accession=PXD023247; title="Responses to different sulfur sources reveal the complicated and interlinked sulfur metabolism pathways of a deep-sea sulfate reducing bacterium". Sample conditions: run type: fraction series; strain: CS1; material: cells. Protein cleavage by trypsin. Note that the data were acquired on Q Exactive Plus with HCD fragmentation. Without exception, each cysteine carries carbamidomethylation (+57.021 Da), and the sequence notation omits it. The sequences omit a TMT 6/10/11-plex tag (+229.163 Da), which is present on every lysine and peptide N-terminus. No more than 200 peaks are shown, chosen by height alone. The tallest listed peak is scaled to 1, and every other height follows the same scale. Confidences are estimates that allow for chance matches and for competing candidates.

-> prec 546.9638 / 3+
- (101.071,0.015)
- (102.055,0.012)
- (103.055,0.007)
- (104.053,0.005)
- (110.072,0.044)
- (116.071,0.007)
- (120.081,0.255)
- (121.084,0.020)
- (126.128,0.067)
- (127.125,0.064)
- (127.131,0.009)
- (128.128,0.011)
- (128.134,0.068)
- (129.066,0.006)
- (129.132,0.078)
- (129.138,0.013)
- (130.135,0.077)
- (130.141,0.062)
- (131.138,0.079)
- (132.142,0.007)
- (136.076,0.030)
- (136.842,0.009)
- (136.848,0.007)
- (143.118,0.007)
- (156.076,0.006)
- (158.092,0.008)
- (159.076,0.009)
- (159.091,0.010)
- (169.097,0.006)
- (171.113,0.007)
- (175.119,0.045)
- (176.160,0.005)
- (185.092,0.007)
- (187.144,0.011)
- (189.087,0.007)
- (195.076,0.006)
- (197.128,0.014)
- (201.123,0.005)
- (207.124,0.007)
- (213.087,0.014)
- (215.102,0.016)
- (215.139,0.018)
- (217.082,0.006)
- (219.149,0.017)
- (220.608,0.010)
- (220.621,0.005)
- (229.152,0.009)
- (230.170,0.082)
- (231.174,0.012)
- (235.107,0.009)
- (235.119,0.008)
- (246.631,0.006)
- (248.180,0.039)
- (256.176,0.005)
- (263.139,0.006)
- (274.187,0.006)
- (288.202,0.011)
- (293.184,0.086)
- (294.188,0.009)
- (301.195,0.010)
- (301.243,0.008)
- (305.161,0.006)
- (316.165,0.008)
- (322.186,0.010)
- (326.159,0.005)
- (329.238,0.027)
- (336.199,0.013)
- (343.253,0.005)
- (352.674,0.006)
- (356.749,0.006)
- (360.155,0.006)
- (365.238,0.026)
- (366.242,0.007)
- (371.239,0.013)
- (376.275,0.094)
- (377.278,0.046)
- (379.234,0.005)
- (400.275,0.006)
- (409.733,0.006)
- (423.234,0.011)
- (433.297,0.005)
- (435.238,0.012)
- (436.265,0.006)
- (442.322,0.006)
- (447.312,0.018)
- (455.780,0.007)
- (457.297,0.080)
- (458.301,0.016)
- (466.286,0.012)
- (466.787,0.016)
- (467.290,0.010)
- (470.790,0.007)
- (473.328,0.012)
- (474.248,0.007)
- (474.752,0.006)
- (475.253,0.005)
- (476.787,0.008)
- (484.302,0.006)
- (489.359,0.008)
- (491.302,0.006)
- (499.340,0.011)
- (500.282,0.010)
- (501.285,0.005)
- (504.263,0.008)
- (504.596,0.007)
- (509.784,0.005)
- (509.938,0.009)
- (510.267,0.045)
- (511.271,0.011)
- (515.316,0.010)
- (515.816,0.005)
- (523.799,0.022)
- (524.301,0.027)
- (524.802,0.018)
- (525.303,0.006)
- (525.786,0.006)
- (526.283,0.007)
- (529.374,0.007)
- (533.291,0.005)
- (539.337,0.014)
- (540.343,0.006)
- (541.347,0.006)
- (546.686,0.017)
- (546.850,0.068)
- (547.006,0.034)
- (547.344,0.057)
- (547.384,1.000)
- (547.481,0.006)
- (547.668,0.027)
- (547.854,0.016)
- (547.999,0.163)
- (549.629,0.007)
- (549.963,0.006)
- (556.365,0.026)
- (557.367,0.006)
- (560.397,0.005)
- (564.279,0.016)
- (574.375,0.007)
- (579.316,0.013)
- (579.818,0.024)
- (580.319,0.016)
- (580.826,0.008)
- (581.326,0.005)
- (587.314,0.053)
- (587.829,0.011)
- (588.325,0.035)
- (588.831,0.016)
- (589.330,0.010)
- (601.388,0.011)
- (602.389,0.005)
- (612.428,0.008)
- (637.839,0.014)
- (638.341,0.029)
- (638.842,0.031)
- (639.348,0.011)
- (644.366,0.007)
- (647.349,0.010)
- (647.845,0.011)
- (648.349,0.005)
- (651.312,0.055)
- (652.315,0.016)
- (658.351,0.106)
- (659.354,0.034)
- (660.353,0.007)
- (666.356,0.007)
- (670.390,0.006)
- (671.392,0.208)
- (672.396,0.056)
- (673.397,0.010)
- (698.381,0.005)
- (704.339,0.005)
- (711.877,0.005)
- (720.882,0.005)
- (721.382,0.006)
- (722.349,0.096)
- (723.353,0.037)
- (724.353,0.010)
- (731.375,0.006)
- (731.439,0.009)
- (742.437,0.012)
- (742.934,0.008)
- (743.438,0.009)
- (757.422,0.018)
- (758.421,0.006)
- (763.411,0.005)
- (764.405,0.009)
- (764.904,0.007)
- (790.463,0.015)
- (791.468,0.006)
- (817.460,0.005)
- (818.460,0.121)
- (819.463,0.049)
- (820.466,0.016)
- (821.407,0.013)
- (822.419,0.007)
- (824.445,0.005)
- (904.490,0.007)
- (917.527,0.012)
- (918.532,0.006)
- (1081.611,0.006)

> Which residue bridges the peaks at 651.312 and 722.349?
With a residue mass of 71.037, alanine (A) matches the gap of 71.037.

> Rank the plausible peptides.
1. VQVDFVASEM(+15.99)LR - 99%

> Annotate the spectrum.
101.071 is imm. Q, 102.055 is imm. E, 104.053 is imm. M, 120.081 is imm. F, 121.084 is imm. F M+1, 126.128 is reporter ion, 127.125 is reporter ion, 127.131 is reporter ion, 128.128 is reporter ion, 128.134 is reporter ion, 129.132 is reporter ion, 129.138 is reporter ion, 130.135 is reporter ion, 130.141 is reporter ion, 131.138 is reporter ion, 132.142 is reporter ion M+1, 143.118 is internal VA-CO, 158.092 is y1-NH3, 159.076 is internal AS, 171.113 is internal VA, 175.119 is y1, 189.087 is internal SE-CO, 215.102 is internal VD, 217.082 is internal SE, 230.170 is whole tag, 231.174 is whole tag M+1, 288.202 is y2, 301.243 is a1, 326.159 is y5++, 329.238 is b1, 352.674 is y6-H2O++, 371.239 is y3-CH4SO, 435.238 is y3, 457.297 is b2, 458.301 is b2 M+1, 500.282 is y4-CH4SO, 501.285 is y4-CH4SO M+1, 539.337 is b3-NH3, 540.343 is b3-NH3 M+1, 556.365 is b3, 557.367 is b3 M+1, 564.279 is y4, 587.314 is y5-CH4SO, 651.312 is y5, 652.315 is y5 M+1, 658.351 is y6-CH4SO, 659.354 is y6-CH4SO M+1, 660.353 is y6-CH4SO M+2, 671.392 is b4, 672.396 is b4 M+1, 673.397 is b4 M+2, 704.339 is y6-H2O, 722.349 is y6, 723.353 is y6 M+1, 724.353 is y6 M+2, 757.422 is y7-CH4SO, 758.421 is y7-CH4SO M+1, 790.463 is a5, 791.468 is a5 M+1, 818.460 is b5, 819.463 is b5 M+1, 820.466 is b5 M+2, 904.490 is y8-CH4SO, 917.527 is b6, 918.532 is b6 M+1

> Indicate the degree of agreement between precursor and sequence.
Since the calculated m/z is 546.9623, the error works out to +2.8 ppm.

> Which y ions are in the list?
y1, y2, y3, y4, y5 and y6.

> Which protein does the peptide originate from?
Outer membrane homotrimeric porin (DQK91_00960, A0A6P1ZL49), residues 65 to 76.